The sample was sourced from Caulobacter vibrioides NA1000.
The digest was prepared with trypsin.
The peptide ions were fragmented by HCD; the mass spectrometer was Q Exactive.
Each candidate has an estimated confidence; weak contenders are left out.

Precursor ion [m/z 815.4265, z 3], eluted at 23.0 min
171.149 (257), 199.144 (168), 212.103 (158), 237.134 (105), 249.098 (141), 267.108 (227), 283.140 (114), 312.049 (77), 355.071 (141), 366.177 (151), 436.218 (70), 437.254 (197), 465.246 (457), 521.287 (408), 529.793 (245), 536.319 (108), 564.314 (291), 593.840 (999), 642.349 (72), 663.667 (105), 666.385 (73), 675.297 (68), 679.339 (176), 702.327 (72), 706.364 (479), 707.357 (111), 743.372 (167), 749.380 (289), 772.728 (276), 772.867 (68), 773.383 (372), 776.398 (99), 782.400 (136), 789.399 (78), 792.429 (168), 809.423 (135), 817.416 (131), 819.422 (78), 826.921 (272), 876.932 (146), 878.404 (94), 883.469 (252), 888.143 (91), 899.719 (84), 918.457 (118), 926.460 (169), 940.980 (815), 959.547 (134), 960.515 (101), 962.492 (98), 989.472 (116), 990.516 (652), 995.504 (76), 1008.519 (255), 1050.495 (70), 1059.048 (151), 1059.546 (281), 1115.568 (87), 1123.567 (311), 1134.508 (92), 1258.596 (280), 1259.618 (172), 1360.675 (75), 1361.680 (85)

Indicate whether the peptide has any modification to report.
Nope.

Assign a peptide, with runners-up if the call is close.
VVEHVDITSYDARPIIDSMRK
Assignment confidence: almost certain, 99%
Other possibilities: none close

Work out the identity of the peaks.
  171.149 a_2
  199.144 b_2
  237.134 HV internal
  249.098 EH-H2O internal
  267.108 EH internal
  366.177 VEH internal
  437.254 a_4
  465.246 b_4
  521.287 y_4
  536.319 a_5
  564.314 b_5
  593.840 y_10++
  642.349 y_11-H2O++
  679.339 b_6
  706.364 y_18+++
  743.372 b_13++
  749.380 y_19+++
  776.398 y_13++
  782.400 y_20+++
  792.429 b_7
  809.423 p-H2O+++
  826.921 y_14++
  883.469 y_15++
  940.980 y_16++
  962.492 b_17++
  990.516 y_17++
  1059.048 y_18++
  1059.546 y_18++ isotope
  1123.567 y_19++
  1258.596 b_11